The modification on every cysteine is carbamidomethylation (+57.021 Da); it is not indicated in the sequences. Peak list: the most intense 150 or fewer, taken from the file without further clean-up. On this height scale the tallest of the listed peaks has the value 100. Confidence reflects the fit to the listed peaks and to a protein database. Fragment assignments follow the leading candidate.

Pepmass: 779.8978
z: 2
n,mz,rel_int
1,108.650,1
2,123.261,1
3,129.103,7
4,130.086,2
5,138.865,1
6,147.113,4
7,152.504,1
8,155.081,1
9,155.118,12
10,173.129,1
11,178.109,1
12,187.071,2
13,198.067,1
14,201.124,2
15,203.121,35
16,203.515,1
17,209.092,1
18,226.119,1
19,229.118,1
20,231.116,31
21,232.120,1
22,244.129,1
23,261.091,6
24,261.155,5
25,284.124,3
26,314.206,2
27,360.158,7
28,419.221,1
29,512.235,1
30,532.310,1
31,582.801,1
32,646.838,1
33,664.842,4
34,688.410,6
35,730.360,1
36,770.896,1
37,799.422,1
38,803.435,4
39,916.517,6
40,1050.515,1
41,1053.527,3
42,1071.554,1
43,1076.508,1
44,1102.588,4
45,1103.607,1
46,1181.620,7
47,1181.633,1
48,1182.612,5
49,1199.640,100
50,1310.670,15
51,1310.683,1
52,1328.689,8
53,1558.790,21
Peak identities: 129.10 y1-H2O, 130.09 y1-NH3, 147.11 y1, 155.08 internal PG, 187.07 internal GE, 201.12 internal LD-CO, 203.12 a2, 229.12 internal LD, 231.12 b2, 232.12 b2 13C, 244.13 y2-NH3, 261.09 internal ME, 261.16 y2, 284.12 internal EPG, 360.16 b3, 419.22 y4, 512.24 internal PGELD, 532.31 y5, 664.84 y12^2+, 688.41 y6, 730.36 y13^2+, 770.90 precursor-H2O^2+, 803.44 y7, 916.52 y8, 1102.59 y10, 1181.62 y11-H2O, 1199.64 y11, 1310.67 y12-H2O, 1328.69 y12, 1558.79 precursor
First choice: VMEPGELDRLGTNK 0.99
Modified residues: none
Error: -0.7 ppm
Cleavages seen: 11 of 13
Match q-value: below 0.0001
Source protein: Large ribosomal subunit protein uL1 (rpl1p, A0A060HL59)
Protein's organism: Nitrososphaera viennensis
Measured neutral mass: 1557.781 Da
Residues whose order the peaks leave open: G5-E6, G11-T12

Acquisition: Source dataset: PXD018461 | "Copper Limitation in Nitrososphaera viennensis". Taxon: Nitrososphaera viennensis EN76. The study examines how the soil ammonia-oxidizing archaeon Nitrososphaera viennensis responds to copper limitation induced by the chelator TETA. Transcriptomics compared copper-limited and copper-replete cultures. Proteomics covered only two copper-limited cultures harvested on day 13, with no control proteomes. Sample conditions: strain: EN76; material: cells; treatment: copper limitation (TETA chelator); time: 13 days; extract: TRIzol protein extract. The digestion used trypsin. For these measurements the instrument was Q Exactive Plus. Where isotope peaks gave a fragment's charge, it was converted to its singly charged m/z.